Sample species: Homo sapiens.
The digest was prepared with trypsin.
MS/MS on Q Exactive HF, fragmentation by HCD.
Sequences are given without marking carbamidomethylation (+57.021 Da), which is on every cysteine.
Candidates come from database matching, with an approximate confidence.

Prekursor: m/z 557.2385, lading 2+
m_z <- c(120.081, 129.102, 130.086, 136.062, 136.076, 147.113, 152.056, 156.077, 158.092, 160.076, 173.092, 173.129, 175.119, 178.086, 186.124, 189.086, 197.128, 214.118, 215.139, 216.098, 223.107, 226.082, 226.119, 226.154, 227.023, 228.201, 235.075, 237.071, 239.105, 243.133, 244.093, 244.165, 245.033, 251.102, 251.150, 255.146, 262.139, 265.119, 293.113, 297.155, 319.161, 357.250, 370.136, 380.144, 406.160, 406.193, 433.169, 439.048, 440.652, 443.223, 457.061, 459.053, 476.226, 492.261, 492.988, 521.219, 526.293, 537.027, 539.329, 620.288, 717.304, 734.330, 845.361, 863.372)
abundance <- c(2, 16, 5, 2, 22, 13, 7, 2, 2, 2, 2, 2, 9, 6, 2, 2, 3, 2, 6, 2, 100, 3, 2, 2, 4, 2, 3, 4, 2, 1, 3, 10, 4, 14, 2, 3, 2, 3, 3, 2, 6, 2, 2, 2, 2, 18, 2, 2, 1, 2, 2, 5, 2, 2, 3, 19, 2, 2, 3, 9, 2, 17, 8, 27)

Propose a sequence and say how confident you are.
* SYENVDSGDK | 99%

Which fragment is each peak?
y1 +K (147.113); y2 +D (262.139); y3 +G (319.161); y4 +S (406.193); y5 +D (521.219); y6 +V (620.288); y7 +N (734.330); y8 +E (863.372); b2 +SY (251.102); b3 +E (380.144); y1-H2O (129.102); y1-NH3 (130.086); y7-NH3 (717.304); y8-H2O (845.361); a2 (223.107); int. NV-CO (186.124); int. NV (214.118); int. EN-CO (216.098); int. EN-H2O (226.082); int. EN (244.093); int. YE-CO (265.119); int. YE (293.113); imm(Y) (136.076)

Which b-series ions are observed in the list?
b2 and b3.

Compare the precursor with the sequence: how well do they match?
m/z calculated: 557.2384. Resulting error: +0.2 ppm.

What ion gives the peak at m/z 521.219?
The ion at m/z 521.219 is y5, corresponding to the last 5 residues (DSGDK), charge 1+.